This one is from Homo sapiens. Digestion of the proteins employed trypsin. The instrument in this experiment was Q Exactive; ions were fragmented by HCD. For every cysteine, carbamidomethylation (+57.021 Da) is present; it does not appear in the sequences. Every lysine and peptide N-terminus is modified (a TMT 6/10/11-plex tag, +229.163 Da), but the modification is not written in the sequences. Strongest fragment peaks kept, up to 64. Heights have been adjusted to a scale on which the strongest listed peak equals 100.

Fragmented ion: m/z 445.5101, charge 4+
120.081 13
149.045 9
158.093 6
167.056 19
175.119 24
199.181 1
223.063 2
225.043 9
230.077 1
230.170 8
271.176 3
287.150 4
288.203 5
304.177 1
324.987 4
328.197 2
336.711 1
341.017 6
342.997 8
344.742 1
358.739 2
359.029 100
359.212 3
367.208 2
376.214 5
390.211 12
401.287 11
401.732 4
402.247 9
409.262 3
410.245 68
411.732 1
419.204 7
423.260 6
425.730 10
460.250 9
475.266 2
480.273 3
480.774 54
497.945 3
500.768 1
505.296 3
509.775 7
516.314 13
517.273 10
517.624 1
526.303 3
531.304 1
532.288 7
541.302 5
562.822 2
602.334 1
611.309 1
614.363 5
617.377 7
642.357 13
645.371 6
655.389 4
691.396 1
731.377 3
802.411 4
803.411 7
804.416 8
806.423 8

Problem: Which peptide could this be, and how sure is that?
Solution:
1. EKEDFRDLIR 99%

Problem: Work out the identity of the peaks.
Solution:
175.119,y1
288.203,y2
401.287,y3
516.314,y4
336.711,y5++
410.245,y6++
359.212,b1
358.739,b2++
423.260,b3++
480.774,b4++
460.250,b7+++
497.945,b8+++
158.093,y1-NH3
271.176,y2-NH3
655.389,y5-NH3
328.197,y5-NH3++
401.732,y6-NH3++
304.177,internal-FR
419.204,internal-DFR
532.288,internal-FRDL
602.334,internal-KED
120.081,immonium F
230.170,whole tag

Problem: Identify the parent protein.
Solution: NEDD8-activating enzyme E1 regulatory subunit (NAE1, Q13564), residues 239 to 248.